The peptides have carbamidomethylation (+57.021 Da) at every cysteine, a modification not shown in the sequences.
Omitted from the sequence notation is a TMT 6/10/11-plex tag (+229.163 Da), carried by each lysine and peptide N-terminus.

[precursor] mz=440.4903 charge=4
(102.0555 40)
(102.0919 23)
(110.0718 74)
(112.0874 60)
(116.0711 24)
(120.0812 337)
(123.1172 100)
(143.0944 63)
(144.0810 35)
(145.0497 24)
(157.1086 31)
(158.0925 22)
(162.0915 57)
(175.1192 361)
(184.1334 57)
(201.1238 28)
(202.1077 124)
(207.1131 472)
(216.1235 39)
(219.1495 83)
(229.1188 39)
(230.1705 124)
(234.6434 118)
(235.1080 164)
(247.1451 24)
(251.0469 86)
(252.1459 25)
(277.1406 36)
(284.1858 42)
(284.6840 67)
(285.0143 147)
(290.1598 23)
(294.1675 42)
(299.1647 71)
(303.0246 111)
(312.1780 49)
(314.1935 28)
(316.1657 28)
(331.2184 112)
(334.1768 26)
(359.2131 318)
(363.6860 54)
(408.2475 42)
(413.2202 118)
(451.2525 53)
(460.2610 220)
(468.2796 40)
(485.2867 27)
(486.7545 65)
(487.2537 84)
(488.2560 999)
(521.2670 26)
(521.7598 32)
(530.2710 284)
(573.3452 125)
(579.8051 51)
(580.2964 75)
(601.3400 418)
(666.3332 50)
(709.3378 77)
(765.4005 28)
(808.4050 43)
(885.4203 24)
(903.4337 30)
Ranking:
1) EEIVSFVEEHRR [0.99]
Modifications: only the fixed ones | Molecular formula: C74[13C]4H124N21[15N]O24 | Mass error: +3.3 ppm | Intensity explained: 79% | Cleavages seen: 11 of 11 | Protein: Calsequestrin-1 (Casq1, O09165) | Organism: Mus musculus | Cleavage: one end was not made by the enzyme | Order taken from the database: none
Annotation: 102.0555 immonium E; 110.0718 immonium H; 112.0874 immonium R-NH3; 120.0812 immonium F; 157.1086 y1-H2O; 158.0925 y1-NH3; 175.1192 y1; 201.1238 internal VE-CO; 207.1131 internal SF-CO; 219.1495 internal FV-CO; 229.1188 internal VE; 230.1705 whole tag; 234.6434 y3++; 235.1080 internal SF; 247.1451 internal FV; 290.1598 y4-H2O++; 294.1675 internal HR; 299.1647 y4++; 314.1935 y2-NH3; 316.1657 internal VSF-H2O; 331.2184 y2; 334.1768 internal VSF; 359.2131 b1; 363.6860 y5++; 413.2202 y6++; 451.2525 y3-NH3; 460.2610 a2; 468.2796 y3; 486.7545 y7++; 488.2560 b2; 521.2670 y8-H2O++; 521.7598 y8-NH3++; 530.2710 y8++; 573.3452 a3; 579.8051 y9++; 580.2964 y4-NH3; 601.3400 b3; 709.3378 y5-NH3; 808.4050 y6-NH3

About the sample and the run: Sample: Mus musculus. The sample: strain: C57BL/6 background; material: tibialis anterior muscle; health: mixed: healthy and Duchenne muscular dystrophy models; time: 16 weeks of age; multiplexed genotypes: wild type, mdx, mdx52 (3 mice each); fraction: IEF fraction 70. The peptides come from proteins digested with trypsin. The peptide ions were fragmented by HCD; the mass spectrometer was Q Exactive.